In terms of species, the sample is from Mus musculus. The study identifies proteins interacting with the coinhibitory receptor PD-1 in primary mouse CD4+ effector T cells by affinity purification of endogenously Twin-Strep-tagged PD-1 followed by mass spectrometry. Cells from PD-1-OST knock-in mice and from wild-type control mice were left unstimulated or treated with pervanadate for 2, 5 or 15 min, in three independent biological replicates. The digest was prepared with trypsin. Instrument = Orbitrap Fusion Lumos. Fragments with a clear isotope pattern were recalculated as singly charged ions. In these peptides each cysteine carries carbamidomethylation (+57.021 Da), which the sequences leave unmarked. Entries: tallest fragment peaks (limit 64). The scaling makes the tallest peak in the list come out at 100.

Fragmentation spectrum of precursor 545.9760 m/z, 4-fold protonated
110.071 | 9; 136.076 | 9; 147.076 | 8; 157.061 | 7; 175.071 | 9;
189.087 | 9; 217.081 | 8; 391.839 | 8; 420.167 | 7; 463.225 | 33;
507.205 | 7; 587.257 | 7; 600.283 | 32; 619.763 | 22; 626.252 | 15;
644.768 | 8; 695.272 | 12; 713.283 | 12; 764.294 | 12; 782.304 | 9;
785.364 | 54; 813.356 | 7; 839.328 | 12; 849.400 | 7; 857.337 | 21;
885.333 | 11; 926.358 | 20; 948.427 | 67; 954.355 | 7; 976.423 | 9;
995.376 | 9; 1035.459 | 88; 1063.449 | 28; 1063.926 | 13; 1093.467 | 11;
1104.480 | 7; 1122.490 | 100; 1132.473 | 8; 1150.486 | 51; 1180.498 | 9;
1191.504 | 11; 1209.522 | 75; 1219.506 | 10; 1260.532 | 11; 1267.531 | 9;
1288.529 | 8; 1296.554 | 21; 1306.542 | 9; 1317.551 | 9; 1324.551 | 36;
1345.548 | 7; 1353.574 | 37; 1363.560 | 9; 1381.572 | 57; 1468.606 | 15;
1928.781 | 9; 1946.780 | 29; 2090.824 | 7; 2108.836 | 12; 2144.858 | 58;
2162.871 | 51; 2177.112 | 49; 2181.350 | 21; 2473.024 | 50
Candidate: SEQHGSSSGSSSS[Formyl]YGQHGSGSR
Estimated confidence: very weak
Competing matches: SEQHGSSSGSS[Formyl]SSYGQHGSGSR (very weak); SEQHGSSSGSSS[Formyl]SYGQHGSGSR (very weak); SEQHGSSSGS[Formyl]SSSYGQHGSGSR (very weak)
The site of the modification is ambiguous.
Measured neutral mass: 2179.875 Da
Annotated peaks, taking the likeliest candidate: 110.071 is imm H, 136.076 is imm Y, 147.076 is internal SS-CO, 157.061 is internal SS-H2O, 175.071 is internal SS, 189.087 is a2, 217.081 is b2, 420.167 is b9-H2O 2+, 463.225 is y5, 600.283 is y6, 626.252 is b6, 695.272 is b7-H2O, 713.283 is b7, 782.304 is b8-H2O, 785.364 is y8, 839.328 is b9-H2O, 857.337 is b9, 926.358 is b10-H2O, 948.427 is y9, 995.376 is b21-NH3 2+, 1063.449 is y10, 1132.473 is y11-H2O, 1150.486 is y11, 1219.506 is y12-H2O, 1306.542 is y13-H2O, 1324.551 is y13, 1363.560 is y14-H2O, 1381.572 is y14, 1468.606 is y15, 1946.780 is y20-H2O